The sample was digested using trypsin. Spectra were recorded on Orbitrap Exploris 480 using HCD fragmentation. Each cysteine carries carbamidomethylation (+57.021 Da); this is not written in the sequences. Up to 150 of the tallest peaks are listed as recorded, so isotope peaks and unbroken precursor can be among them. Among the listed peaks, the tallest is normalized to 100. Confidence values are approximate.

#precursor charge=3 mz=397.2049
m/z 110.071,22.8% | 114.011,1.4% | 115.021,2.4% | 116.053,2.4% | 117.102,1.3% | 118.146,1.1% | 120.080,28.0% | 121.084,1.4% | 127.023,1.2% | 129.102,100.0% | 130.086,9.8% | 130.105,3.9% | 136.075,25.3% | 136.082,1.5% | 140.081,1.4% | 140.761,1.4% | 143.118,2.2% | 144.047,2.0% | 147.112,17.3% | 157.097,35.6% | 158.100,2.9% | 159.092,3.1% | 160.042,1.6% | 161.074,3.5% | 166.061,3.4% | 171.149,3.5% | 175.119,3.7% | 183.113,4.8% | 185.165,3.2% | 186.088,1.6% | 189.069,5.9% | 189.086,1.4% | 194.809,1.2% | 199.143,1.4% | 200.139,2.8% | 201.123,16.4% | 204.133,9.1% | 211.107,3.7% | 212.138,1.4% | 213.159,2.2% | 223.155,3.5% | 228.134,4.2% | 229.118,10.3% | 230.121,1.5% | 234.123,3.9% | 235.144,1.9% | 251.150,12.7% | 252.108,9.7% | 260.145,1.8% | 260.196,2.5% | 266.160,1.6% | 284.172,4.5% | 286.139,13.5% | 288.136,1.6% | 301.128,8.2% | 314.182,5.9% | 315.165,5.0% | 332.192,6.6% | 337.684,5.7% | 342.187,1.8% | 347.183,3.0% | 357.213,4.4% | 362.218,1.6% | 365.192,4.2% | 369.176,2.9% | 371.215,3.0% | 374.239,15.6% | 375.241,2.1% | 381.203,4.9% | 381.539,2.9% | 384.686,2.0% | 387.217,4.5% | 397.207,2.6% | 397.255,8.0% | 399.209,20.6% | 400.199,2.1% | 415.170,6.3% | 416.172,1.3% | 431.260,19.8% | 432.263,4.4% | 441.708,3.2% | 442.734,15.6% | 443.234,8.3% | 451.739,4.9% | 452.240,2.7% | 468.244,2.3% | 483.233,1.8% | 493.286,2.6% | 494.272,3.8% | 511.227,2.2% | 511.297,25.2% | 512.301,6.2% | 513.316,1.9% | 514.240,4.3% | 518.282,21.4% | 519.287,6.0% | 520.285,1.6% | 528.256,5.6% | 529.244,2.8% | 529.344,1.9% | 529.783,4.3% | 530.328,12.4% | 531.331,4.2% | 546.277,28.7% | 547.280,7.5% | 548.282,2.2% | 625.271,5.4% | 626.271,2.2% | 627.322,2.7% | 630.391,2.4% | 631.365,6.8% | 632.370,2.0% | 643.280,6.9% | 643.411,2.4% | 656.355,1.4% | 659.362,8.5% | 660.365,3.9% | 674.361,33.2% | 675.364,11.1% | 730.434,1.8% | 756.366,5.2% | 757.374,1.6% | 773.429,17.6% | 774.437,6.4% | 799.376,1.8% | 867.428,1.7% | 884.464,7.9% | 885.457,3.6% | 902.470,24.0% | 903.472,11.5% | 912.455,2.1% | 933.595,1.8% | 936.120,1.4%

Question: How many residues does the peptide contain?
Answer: Residue count: 10.

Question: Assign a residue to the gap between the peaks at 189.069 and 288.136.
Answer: Measured gap 99.067 versus residue mass 99.068: a match to valine (V).

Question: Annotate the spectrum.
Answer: 110.071 imm H; 129.102 y1-H2O; 130.086 y1-NH3; 130.105 y1-H2O 13C; 136.075 imm Y; 147.112 y1; 161.074 a2; 189.069 b2; 260.145 a3; 260.196 y2; 286.139 internal GVE; 288.136 b3; 337.684 y5++; 357.213 y3-NH3; 365.192 internal HNL; 374.239 y3; 375.241 y3 13C; 387.217 y6++; 397.207 parent+++; 400.199 internal VYH; 415.170 internal YHN; 416.172 internal YHN 13C; 442.734 y7-H2O++; 443.234 y7-H2O++ 13C; 451.739 y7++; 452.240 y7++ 13C; 493.286 y4-H2O; 494.272 y4-NH3; 511.297 y4; 512.301 y4 13C; 514.240 internal VYHN; 528.256 internal YHNL; 529.783 y9++; 674.361 y5; 675.364 y5 13C; 773.429 y6; 774.437 y6 13C; 884.464 y7-H2O; 902.470 y7; 903.472 y7 13C

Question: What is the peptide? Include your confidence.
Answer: MGVEVYHNLK
Chance of being right: 99%

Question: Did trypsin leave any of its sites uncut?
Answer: It has none.